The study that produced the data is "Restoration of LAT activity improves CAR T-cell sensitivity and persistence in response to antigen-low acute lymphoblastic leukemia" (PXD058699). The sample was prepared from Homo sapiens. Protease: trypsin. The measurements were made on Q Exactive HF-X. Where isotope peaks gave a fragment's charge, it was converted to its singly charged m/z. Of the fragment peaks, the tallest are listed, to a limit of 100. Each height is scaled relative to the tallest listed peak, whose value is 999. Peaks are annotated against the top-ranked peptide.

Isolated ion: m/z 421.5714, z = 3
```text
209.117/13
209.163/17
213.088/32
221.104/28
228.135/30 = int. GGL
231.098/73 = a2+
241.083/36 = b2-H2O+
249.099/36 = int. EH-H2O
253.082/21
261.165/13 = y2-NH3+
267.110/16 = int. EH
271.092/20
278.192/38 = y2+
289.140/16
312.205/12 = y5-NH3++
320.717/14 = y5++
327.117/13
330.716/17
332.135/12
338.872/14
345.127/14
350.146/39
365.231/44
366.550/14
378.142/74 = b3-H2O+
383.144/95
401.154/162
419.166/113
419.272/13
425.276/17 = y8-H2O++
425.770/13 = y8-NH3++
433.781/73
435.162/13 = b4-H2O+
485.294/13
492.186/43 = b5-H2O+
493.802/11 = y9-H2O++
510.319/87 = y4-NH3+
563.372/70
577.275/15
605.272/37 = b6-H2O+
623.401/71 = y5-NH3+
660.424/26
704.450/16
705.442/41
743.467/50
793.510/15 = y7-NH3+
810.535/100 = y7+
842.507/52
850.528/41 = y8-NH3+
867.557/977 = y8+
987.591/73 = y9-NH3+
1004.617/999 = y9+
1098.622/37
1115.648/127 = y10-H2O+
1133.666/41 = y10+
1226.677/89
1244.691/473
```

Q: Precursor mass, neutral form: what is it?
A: Result 1261.692 Da; calc: (m/z − 1.00728) × 3.

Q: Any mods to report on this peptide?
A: Yes. Reportable: a heavy SILAC label on R8 and a heavy SILAC label on R11.

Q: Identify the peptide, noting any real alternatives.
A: EEHGGLIR(+6)SPR(+6) (0.99)

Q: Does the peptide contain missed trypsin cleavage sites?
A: Zero missed sites.

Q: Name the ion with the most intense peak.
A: The ion at m/z 1004.617 is y9+, corresponding to the last 9 residues (HGGLIRSPR), charge 1+.